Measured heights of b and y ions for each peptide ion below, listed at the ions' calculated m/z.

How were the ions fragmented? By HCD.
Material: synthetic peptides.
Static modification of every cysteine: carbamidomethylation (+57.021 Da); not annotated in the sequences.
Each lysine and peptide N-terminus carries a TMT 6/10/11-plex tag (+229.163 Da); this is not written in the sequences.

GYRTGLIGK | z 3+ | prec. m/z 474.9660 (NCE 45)
287.19/17% = b_1
303.68/9% = b_3(2+)
354.21/2% = b_4(2+)
376.28/23% = y_1
382.72/7% = b_5(2+)
433.30/100% = y_2
439.26/4% = b_6(2+)
450.26/24% = b_2
487.32/1% = y_7(2+)
495.80/2% = b_7(2+)
524.31/4% = b_8(2+)
546.38/37% = y_3
606.36/2% = b_3
716.49/9% = y_5
764.43/5% = b_5
817.53/6% = y_6
877.51/4% = b_6
1047.61/2% = b_8

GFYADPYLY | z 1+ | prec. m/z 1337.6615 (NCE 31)
287.19/4% = b_1
434.26/11% = b_2
555.28/1% = y_4
597.32/16% = b_3
668.36/13% = b_4
783.39/100% = b_5
880.44/3% = b_6
1043.50/8% = b_7
1156.59/4% = b_8

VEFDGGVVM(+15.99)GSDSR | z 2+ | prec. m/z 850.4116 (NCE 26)
175.12/9% = y_1
262.15/100% = y_2
329.24/19% = b_1
377.18/2% = y_3
458.28/17% = b_2
521.23/4% = y_5
605.35/7% = b_3
720.38/49% = b_4
834.42/7% = b_6
933.49/9% = b_7
980.45/20% = y_10
1032.56/9% = b_8
1242.54/3% = y_12
1371.58/3% = y_13
1438.67/6% = b_12

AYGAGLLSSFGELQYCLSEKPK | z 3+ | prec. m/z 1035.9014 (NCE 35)
301.21/30% = b_1
376.28/31% = y_1
415.80/19% = y_3(2+)
464.27/17% = b_2
473.33/100% = y_2
480.32/7% = y_4(2+)
521.29/17% = b_3
523.83/12% = y_5(2+)
580.38/7% = y_6(2+)
592.33/19% = b_4
649.35/38% = b_5
660.39/15% = y_7(2+)
741.92/19% = y_8(2+)
762.43/71% = b_6
805.95/15% = y_9(2+)
830.59/24% = y_3
862.49/17% = y_10(2+)
875.52/58% = b_7
927.02/5% = y_11(2+)
955.53/12% = y_12(2+)
959.63/15% = y_4
962.55/32% = b_8
1029.06/6% = y_13(2+)
1046.66/46% = y_5
1049.58/20% = b_9
1072.58/8% = y_14(2+)
1116.09/9% = y_15(2+)
1159.75/17% = y_6
1172.63/11% = y_16(2+)
1196.65/13% = b_10
1253.67/13% = b_11
1257.69/4% = y_18(2+)
1317.19/13% = b_20(2+)
1319.78/39% = y_7
1365.71/6% = b_21(2+)
1382.72/36% = b_12
1403.25/3% = y_21(2+)
1482.84/30% = y_8
1495.80/16% = b_13
1610.90/18% = y_9
1623.86/10% = b_14
1723.98/10% = y_10
1910.05/4% = y_12

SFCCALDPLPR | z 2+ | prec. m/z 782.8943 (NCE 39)
175.12/5% = y_1
272.17/11% = y_2
317.20/8% = b_1
385.26/1% = y_3
464.27/5% = b_2
482.31/100% = y_4
624.30/4% = b_3
784.33/5% = b_4
855.37/7% = b_5
968.45/3% = b_6
1083.48/17% = b_7

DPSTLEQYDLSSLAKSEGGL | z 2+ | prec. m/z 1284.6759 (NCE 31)
345.20/100% = b_1
442.25/3% = b_2
529.28/7% = b_3
630.33/15% = b_4
743.41/17% = b_5
819.48/20% = y_6
872.46/26% = b_6
890.51/26% = y_7
1000.51/19% = b_7
1003.60/7% = y_8
1054.07/36% = b_15(2+)
1090.63/14% = y_9
1097.59/14% = b_16(2+)
1112.58/8% = y_19(2+)
1162.11/26% = b_17(2+)
1163.58/11% = b_8
1177.66/19% = y_10
1190.62/11% = b_18(2+)
1219.13/14% = b_19(2+)
1278.61/31% = b_9
1290.75/30% = y_11
1391.69/7% = b_10
1405.77/17% = y_12
1478.72/4% = b_11
1568.84/11% = y_13
1678.84/4% = b_13
1696.90/6% = y_14
1749.87/3% = b_14
1825.94/2% = y_15

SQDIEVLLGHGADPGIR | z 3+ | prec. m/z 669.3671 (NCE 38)
175.12/13% = y_1
288.20/4% = y_2
317.20/3% = b_1
411.71/2% = y_8(2+)
442.28/100% = y_4
445.26/3% = b_2
560.29/37% = b_3
673.37/15% = b_4
685.36/7% = y_7
802.41/56% = b_5
822.42/2% = y_8
879.44/7% = y_9
901.48/26% = b_6
992.53/3% = y_10
1014.57/11% = b_7
1105.61/1% = y_11
1127.65/3% = b_8
1184.67/2% = b_9

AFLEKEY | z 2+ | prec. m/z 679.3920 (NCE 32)
182.08/11% = y_1
301.21/82% = b_1
448.28/69% = b_2
524.33/39% = b_5(2+)
561.36/56% = b_3
588.86/100% = b_6(2+)
668.38/82% = y_3
690.40/89% = b_4
797.42/54% = y_4
910.51/69% = y_5
1057.58/96% = y_6

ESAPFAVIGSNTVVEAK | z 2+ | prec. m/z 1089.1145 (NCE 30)
359.21/29% = b_1
376.28/35% = y_1
446.24/41% = b_2
447.31/53% = y_2
517.28/100% = b_3
576.36/41% = y_3
614.33/6% = b_4
675.42/35% = y_4
761.40/29% = b_5
774.49/12% = y_5
832.44/53% = b_6
875.54/12% = y_6
931.51/71% = b_7
989.58/12% = y_7
1044.59/41% = b_8
1076.61/18% = y_8
1101.61/12% = b_9
1133.64/71% = y_9
1188.65/6% = b_10
1246.72/53% = y_10
1345.79/24% = y_11
1403.74/6% = b_12
1416.83/12% = y_12
1502.81/12% = b_13
1601.87/12% = b_14
1660.95/41% = y_14
1730.92/6% = b_15
1731.98/12% = y_15
1819.02/6% = y_16

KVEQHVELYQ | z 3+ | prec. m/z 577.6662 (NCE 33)
147.08/33% = y_1
294.22/1% = b_1(2+)
310.14/22% = y_2
408.27/4% = b_3(2+)
423.22/1% = y_3
472.30/17% = b_4(2+)
540.83/70% = b_5(2+)
590.37/27% = b_6(2+)
654.89/100% = b_7(2+)
711.43/41% = b_8(2+)
792.96/7% = b_9(2+)
815.54/1% = b_3
943.60/3% = b_4